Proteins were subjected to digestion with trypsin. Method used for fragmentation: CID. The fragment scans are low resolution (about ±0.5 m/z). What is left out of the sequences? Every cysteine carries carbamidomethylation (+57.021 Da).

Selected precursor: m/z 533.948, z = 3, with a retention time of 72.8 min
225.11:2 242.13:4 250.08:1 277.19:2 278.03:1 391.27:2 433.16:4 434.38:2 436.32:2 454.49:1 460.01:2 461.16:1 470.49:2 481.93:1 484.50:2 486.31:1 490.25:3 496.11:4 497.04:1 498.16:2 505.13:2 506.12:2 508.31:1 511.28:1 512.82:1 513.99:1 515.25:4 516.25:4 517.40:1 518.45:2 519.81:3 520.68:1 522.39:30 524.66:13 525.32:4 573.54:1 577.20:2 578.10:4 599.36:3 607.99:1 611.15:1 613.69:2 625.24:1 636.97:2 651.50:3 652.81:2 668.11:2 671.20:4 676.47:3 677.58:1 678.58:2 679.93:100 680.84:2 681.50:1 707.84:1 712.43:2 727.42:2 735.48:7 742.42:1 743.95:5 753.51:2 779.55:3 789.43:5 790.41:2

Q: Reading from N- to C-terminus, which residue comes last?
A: Arginine, symbol R.

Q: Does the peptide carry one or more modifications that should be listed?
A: Yes, specifically a heavy SILAC label on R13.

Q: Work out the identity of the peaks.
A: 599.36 y4, 679.93 y11 2+, 743.95 y12 2+, 242.13 b2, 225.11 b2-NH3

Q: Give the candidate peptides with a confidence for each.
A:
* LQGFNTNILYHNR[Label:13C(6)15N(4)] [99%]

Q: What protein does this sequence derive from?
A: D-isomer specific 2-hydroxyacid dehydrogenase (NWMN_0801, A0A0H3KBQ5), residues 165 to 177.

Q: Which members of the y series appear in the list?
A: y4, y11 and y12.